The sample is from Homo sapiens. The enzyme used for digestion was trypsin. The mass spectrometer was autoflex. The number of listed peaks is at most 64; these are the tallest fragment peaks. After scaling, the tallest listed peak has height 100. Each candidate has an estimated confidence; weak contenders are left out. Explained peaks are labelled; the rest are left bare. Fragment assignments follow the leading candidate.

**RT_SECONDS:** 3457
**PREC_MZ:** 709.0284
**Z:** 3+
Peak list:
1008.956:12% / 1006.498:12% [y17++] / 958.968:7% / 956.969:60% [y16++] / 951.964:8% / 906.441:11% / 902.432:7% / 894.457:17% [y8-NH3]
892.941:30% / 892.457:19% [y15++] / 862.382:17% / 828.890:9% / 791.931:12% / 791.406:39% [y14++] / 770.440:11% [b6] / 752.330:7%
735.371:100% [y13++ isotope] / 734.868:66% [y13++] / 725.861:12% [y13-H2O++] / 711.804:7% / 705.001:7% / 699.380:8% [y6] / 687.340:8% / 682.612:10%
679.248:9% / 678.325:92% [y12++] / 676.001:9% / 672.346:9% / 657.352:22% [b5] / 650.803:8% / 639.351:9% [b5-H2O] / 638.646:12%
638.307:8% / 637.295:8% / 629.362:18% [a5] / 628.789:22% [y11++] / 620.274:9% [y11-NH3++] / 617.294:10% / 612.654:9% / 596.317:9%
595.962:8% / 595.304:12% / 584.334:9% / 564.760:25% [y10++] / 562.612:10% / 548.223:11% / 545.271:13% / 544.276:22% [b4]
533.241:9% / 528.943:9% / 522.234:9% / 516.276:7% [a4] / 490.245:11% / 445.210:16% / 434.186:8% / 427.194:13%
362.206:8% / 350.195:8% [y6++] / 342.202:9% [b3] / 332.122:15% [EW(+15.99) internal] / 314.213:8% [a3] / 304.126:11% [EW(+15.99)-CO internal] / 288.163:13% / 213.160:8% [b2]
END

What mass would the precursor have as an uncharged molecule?
Neutral mass = 3 × (m/z − 1.00728) = 2124.063 Da.

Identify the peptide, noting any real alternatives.
LVEW(+15.99)IIVQC(+57.02)GPDVGRPDR (0.90)

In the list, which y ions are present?
y6, y10, y11, y12, y13, y14, y15, y16 and y17.

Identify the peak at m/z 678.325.
Peak m/z 678.325 -> y12++: the last 12 residues (VQCGPDVGRPDR), charge 2+.